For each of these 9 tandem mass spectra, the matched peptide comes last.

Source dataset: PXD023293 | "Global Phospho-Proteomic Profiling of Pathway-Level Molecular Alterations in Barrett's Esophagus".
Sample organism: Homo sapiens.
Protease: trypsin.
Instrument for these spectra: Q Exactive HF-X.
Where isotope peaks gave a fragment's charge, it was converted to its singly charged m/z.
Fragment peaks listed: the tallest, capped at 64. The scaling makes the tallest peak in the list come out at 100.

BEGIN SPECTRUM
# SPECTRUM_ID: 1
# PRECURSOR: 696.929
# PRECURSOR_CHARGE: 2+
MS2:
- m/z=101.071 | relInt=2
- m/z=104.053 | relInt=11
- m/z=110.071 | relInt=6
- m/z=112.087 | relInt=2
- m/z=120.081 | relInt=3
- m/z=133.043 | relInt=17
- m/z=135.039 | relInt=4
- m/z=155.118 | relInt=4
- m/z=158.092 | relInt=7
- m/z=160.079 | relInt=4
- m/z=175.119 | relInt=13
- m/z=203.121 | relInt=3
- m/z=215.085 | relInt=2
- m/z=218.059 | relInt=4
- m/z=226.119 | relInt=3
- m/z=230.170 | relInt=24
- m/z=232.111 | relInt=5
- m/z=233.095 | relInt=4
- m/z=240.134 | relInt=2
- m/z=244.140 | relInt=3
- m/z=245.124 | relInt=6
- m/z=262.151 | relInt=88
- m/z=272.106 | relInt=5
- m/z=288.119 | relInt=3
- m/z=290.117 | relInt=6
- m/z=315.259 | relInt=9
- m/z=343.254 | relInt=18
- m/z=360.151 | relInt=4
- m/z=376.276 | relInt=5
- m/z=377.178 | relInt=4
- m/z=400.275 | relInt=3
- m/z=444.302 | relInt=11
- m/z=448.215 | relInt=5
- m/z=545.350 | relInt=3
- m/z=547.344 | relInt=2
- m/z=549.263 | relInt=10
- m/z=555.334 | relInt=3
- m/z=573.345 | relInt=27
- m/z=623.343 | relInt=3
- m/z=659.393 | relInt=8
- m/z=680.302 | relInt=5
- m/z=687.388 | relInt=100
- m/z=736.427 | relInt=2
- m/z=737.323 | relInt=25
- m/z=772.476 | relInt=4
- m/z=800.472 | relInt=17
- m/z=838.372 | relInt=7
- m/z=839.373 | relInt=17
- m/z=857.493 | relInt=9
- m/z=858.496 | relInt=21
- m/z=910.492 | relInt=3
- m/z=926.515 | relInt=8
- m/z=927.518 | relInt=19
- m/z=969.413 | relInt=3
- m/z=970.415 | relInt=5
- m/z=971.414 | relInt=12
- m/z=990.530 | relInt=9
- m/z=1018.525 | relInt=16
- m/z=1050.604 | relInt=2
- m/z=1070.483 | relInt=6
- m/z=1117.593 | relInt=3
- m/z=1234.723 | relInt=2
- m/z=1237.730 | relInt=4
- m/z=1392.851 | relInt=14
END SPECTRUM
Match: (tmt)-IGFIEEVK(tmt)
Chance of being right: 90%
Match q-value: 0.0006
Source protein: Serpin B12 (SERPINB12, Q96P63)
Location: 232-239
Order not shown by the fragments: I4-V7
What each peak is: immonium F at 120.081; tag ion at 230.170; a1 at 315.259; b1 at 343.254; y1 at 376.276; b2 at 400.275; b3 at 547.344; y7 at 1050.604; precursor at 1392.851

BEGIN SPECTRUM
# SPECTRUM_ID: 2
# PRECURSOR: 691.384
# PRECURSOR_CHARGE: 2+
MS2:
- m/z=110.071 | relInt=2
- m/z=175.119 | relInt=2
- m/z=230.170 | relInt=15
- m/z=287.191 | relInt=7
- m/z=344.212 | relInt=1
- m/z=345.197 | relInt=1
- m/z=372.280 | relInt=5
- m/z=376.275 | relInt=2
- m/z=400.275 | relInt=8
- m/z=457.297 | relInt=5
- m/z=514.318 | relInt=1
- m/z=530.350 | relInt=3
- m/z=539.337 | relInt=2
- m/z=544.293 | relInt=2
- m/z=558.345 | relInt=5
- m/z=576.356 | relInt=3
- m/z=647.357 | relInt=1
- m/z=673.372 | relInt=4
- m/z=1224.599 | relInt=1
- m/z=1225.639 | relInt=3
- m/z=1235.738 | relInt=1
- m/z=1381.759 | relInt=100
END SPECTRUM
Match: (tmt)-NFASGHYK(tmt)
Chance of being right: 90%
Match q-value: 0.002
Source protein: Annexin A10 (ANXA10, Q9UJ72)
Location: 303-310
Order not shown by the fragments: F2-H6
What each peak is: immonium H at 110.071; tag ion at 230.170; b1 at 344.212; y1 at 376.275; y2 at 539.337; precursor at 1381.759

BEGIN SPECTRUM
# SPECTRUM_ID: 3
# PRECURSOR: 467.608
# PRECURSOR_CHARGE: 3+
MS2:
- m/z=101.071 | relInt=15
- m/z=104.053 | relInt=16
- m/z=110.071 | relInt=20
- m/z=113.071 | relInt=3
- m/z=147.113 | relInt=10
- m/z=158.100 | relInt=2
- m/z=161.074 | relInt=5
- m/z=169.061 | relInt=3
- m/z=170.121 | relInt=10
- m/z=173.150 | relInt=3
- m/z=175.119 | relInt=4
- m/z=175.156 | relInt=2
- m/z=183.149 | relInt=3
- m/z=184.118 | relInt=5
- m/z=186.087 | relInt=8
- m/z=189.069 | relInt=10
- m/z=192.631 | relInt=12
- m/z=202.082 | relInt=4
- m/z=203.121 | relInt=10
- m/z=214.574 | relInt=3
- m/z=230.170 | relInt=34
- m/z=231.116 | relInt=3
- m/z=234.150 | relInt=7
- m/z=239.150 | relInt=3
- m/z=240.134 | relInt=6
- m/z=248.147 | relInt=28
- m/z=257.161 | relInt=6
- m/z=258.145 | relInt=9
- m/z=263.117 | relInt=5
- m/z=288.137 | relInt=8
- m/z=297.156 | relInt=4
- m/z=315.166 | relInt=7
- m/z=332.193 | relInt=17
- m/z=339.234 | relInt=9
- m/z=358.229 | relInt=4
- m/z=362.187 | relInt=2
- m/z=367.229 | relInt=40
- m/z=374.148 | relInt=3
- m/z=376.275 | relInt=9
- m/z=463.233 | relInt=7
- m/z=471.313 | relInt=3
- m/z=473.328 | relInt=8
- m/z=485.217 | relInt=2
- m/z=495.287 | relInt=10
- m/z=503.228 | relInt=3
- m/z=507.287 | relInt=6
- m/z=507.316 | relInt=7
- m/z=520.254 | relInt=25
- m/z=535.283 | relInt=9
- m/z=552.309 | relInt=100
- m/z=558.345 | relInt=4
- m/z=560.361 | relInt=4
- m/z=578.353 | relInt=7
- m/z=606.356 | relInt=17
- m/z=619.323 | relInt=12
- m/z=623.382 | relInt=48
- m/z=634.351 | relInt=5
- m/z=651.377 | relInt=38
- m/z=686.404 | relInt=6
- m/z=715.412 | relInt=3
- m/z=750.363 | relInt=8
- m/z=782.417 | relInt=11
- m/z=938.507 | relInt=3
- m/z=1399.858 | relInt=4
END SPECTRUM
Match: (tmt)-QLSQHAMK(tmt)
Chance of being right: 90%
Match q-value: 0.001
Source protein: Ubiquitin-protein ligase E3B (UBE3B, Q7Z3V4)
Location: 700-707
Order not shown by the fragments: none
What each peak is: immonium Q at 101.071; immonium M at 104.053; immonium H at 110.071; tag ion at 230.170; b1 at 358.229; y1 at 376.275; b2 at 471.313; y2 at 507.316; b3 at 558.345; y3 at 578.353; b4 at 686.404; y4 at 715.412

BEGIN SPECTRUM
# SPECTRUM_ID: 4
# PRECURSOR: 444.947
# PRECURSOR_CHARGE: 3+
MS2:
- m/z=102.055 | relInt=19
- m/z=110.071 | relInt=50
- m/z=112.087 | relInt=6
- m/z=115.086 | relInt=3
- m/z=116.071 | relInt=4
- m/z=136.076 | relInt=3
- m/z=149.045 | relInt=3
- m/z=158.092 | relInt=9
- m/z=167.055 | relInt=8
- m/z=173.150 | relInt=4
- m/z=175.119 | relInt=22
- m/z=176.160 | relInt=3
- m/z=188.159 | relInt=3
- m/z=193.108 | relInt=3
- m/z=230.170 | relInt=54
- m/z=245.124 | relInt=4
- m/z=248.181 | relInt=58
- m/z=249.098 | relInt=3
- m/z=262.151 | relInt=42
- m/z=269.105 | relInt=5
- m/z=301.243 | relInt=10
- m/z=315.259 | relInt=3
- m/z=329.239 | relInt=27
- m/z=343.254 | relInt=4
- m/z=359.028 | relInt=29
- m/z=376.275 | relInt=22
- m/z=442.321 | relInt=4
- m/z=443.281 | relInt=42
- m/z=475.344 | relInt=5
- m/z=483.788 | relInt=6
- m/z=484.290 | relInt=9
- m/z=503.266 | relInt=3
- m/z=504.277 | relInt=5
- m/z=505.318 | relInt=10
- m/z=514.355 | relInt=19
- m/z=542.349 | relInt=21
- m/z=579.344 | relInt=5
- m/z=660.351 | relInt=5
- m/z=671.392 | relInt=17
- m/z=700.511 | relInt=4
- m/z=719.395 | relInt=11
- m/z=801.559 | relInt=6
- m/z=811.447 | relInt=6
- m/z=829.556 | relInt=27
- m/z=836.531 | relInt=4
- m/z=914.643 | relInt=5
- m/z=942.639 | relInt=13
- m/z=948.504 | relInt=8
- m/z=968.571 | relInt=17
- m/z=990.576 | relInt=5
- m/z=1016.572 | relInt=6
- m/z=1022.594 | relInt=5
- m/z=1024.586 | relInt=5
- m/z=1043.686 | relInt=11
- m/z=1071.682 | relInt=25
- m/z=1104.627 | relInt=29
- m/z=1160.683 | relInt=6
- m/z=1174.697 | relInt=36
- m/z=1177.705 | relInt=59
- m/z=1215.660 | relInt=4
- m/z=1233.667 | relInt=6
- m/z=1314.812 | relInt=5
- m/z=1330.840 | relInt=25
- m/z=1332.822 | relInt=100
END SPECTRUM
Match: (tmt)-LK(tmt)ELESR
Chance of being right: 98%
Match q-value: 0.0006
Source protein: rRNA N(6)-adenosine-methyltransferase METTL5 (METTL5, Q9NRN9)
Location: 6-12
Order not shown by the fragments: none
What each peak is: immonium E at 102.055; immonium R-NH3 at 112.087; y1-NH3 at 158.092; y1 at 175.119; tag ion at 230.170; y2-NH3 at 245.124; y2 at 262.151; a1 at 315.259; b1 at 343.254; y4 at 504.277; b2 at 700.511; a3 at 801.559; b3 at 829.556; a4 at 914.643; b4 at 942.639; y6 at 990.576; a5 at 1043.686; b5 at 1071.682; precursor at 1332.822

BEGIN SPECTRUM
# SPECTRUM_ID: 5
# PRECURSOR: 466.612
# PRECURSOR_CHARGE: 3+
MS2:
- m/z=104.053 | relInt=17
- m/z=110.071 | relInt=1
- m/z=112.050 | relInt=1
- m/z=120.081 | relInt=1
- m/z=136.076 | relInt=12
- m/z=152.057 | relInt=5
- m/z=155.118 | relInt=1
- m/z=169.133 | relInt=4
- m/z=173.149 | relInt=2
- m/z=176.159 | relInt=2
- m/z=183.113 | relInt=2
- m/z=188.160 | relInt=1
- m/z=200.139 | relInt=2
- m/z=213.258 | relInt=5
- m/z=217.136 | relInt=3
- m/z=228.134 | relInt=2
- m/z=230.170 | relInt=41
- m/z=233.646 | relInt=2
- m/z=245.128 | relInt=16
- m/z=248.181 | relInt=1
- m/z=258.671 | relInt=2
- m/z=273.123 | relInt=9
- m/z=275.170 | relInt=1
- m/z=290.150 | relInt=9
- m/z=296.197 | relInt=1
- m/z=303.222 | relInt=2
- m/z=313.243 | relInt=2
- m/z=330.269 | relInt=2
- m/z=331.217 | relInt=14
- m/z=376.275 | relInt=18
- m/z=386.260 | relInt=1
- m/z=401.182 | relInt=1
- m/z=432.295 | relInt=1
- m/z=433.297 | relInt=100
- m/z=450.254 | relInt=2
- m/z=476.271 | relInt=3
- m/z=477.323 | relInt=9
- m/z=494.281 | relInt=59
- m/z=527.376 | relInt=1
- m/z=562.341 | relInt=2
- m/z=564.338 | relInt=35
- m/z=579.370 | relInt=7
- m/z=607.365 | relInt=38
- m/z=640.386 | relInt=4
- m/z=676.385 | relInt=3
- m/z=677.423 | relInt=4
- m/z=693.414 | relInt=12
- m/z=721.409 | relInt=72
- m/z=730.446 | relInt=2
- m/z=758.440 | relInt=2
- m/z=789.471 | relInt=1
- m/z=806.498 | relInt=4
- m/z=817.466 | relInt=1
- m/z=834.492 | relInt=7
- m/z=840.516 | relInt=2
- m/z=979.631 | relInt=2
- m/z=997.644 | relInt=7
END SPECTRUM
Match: (tmt)-TYLNLMGK(tmt)
Chance of being right: 99%
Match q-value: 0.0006
Source protein: Plakophilin-1 (PKP1, Q13835)
Location: 551-558
Order not shown by the fragments: none
What each peak is: immonium M at 104.053; immonium Y at 136.076; int(LN-CO) at 200.139; int(LN) at 228.134; tag ion at 230.170; a1 at 303.222; b1 at 331.217; y1 at 376.275; y2 at 433.297; b2-H2O at 476.271; b2 at 494.281; y3 at 564.338; a3 at 579.370; b3 at 607.365; y4 at 677.423; a4 at 693.414; b4 at 721.409; a5 at 806.498; b5-NH3 at 817.466; b5 at 834.492

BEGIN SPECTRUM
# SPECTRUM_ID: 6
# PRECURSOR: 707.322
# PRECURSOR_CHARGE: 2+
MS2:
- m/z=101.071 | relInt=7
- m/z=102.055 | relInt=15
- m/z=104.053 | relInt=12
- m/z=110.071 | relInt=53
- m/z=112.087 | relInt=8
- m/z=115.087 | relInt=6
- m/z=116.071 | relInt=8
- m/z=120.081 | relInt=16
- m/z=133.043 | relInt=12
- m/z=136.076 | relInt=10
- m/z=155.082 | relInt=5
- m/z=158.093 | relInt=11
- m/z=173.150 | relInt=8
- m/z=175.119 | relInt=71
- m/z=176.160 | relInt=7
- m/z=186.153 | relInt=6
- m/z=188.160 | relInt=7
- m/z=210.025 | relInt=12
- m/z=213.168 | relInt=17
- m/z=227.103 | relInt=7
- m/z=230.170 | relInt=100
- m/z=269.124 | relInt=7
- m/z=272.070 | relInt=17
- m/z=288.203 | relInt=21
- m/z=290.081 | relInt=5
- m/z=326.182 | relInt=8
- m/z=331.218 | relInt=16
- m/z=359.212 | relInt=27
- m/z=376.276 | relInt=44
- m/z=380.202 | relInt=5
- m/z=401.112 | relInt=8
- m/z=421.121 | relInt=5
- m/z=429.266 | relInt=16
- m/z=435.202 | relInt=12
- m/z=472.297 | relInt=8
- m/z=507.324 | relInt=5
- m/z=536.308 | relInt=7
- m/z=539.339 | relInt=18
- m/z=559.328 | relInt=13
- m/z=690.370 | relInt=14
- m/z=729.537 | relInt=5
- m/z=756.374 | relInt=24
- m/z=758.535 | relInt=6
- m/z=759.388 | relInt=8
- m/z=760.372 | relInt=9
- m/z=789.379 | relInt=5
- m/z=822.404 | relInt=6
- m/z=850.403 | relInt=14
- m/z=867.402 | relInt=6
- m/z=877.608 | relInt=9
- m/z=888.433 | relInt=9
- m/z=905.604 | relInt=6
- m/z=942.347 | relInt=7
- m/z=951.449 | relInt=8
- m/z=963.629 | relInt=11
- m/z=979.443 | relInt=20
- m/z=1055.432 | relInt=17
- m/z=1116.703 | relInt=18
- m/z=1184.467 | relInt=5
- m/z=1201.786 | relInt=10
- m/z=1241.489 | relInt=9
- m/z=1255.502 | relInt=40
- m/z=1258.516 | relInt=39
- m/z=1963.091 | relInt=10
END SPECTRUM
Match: (tmt)-ELSMC(cam)EMER
Chance of being right: 99%
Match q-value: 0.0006
Source protein: Uveal autoantigen with coiled-coil domains and ankyrin repeats (UACA, Q9BZF9)
Location: 594-602
Order not shown by the fragments: M7-E8
What each peak is: immonium E at 102.055; immonium M at 104.053; immonium R-NH3 at 112.087; immonium C(cam) at 133.043; y1-NH3 at 158.093; y1 at 175.119; tag ion at 230.170; a1 at 331.218; b1 at 359.212; int(MC(cam)E) at 421.121; y3 at 435.202; b2 at 472.297; b3 at 559.328; b4 at 690.370; a5 at 822.404; b5 at 850.403; y7 at 942.347; a6 at 951.449; b6 at 979.443; y8 at 1055.432

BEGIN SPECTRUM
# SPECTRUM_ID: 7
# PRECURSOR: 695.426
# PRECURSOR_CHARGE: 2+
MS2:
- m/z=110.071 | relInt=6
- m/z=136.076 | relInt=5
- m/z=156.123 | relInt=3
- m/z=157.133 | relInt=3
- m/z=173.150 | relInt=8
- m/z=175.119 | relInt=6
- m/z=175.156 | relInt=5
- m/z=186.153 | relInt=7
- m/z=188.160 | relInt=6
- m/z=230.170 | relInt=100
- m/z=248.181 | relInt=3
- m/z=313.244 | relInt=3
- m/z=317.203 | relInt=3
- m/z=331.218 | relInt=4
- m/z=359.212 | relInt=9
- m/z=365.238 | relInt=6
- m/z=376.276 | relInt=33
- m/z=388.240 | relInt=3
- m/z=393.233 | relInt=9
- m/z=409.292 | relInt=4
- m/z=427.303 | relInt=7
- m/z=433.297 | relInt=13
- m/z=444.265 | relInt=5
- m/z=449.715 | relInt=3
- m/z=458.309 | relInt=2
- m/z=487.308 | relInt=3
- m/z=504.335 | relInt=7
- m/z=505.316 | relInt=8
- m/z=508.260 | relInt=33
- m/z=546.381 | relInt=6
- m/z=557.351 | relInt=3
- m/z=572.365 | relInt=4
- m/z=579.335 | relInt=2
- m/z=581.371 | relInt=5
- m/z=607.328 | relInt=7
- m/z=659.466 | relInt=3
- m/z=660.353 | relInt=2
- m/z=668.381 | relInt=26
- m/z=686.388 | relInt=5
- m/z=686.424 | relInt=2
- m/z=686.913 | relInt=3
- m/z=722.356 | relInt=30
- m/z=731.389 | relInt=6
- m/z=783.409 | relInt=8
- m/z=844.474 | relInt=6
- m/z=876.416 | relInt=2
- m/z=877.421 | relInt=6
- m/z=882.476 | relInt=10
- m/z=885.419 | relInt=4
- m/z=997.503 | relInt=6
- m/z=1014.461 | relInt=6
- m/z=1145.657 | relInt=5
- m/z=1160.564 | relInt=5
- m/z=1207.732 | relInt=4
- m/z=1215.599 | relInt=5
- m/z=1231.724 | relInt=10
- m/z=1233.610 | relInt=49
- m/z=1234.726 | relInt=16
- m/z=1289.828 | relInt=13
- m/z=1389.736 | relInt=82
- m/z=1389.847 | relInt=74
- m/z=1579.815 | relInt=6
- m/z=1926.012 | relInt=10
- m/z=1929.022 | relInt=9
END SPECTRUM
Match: (tmt)-SATGNAILGK(tmt)
Chance of being right: 90%
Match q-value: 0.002
Source protein: GTPase IMAP family member 8 (GIMAP8, Q8ND71)
Location: 24-33
Order not shown by the fragments: T3-N5
What each peak is: tag ion at 230.170; b1 at 317.203; y1 at 376.276; b2 at 388.240; y2 at 433.297; y3 at 546.381; y4 at 659.466; b5 at 660.353; precursor-H2O++ at 686.424; precursor-NH3++ at 686.913; b6 at 731.389; b7 at 844.474; precursor at 1389.847

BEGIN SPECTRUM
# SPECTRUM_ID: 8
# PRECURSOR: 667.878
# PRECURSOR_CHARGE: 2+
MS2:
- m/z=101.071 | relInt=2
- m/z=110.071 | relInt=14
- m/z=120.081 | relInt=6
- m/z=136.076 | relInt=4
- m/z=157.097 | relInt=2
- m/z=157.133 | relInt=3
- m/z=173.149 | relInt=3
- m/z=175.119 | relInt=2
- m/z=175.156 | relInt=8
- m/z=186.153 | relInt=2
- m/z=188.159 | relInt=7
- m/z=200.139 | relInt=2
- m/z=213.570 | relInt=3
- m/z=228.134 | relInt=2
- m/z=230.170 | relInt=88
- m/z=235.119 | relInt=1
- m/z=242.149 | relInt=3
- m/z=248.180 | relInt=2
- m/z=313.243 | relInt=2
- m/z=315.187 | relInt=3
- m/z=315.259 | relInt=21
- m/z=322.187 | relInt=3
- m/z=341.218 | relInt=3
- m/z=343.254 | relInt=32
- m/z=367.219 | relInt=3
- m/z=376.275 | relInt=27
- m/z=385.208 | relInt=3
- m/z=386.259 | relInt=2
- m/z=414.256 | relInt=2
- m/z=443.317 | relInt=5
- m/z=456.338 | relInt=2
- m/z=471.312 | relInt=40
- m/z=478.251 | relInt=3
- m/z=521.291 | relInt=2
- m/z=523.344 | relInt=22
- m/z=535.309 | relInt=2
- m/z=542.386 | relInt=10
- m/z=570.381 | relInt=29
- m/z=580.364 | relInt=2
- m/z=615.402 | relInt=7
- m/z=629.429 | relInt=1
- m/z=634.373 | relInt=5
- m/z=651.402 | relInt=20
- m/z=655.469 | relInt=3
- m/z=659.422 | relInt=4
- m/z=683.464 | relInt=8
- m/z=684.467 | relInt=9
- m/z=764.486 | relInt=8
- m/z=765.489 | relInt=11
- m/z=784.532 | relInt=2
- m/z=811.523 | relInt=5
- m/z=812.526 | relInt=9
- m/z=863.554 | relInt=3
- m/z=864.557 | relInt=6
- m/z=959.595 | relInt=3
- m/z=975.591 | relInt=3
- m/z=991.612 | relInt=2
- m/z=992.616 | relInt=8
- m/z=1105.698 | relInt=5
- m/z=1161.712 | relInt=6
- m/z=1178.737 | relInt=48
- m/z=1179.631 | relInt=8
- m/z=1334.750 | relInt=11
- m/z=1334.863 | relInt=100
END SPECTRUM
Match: (tmt)-SGFSFGFK(tmt)
Chance of being right: 90%
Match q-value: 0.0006
Source protein: Complement component C8 beta chain (C8B, P07358)
Location: 252-259
Order not shown by the fragments: S1-F3, S4-F5
What each peak is: immonium F at 120.081; tag ion at 230.170; y1 at 376.275; b3 at 521.291; y2 at 523.344; y3 at 580.364; precursor at 1334.750

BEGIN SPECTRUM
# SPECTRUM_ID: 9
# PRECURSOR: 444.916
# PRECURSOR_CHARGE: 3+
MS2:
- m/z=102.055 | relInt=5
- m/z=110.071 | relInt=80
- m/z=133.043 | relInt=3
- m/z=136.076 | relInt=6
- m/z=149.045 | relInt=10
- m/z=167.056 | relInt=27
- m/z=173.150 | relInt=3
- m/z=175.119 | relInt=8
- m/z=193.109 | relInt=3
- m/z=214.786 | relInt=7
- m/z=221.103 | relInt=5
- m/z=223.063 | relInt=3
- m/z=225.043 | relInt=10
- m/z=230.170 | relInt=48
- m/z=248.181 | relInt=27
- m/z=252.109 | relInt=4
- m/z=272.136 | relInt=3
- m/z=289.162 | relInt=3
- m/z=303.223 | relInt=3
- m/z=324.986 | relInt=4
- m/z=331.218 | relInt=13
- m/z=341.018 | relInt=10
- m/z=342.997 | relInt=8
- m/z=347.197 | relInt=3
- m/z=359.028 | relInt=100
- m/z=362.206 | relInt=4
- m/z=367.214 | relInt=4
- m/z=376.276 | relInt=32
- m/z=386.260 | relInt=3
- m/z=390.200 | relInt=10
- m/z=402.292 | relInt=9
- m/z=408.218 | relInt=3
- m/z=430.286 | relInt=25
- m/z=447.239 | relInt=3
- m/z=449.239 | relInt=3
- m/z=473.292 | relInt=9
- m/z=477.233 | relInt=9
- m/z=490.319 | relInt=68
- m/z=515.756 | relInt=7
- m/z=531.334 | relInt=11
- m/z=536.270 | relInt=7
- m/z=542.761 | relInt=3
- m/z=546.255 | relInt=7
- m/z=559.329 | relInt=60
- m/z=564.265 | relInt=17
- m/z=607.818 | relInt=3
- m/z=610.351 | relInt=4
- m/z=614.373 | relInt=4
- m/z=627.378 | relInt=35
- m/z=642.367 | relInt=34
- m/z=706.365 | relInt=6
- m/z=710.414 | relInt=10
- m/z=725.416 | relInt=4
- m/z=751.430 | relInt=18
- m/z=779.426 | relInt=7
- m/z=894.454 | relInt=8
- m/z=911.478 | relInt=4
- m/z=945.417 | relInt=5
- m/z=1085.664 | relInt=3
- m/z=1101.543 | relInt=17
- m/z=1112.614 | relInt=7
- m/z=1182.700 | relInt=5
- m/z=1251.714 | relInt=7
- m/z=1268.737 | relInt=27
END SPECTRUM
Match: (tmt)-TVEM(ox)HNK(tmt)
Chance of being right: 99%
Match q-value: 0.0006
Source protein: Hexokinase-1 (HK1, P19367)
Location: 552-558
Order not shown by the fragments: none
What each peak is: immonium E at 102.055; immonium H at 110.071; tag ion at 230.170; a1 at 303.223; b1 at 331.218; y1 at 376.276; a2 at 402.292; b2 at 430.286; y2-NH3 at 473.292; y2 at 490.319; a3 at 531.334; b3 at 559.329; y3-NH3 at 610.351; y3 at 627.378; b4-CH4SO at 642.367; b4 at 706.365; y4-CH4SO at 710.414; b5-CH4SO at 779.426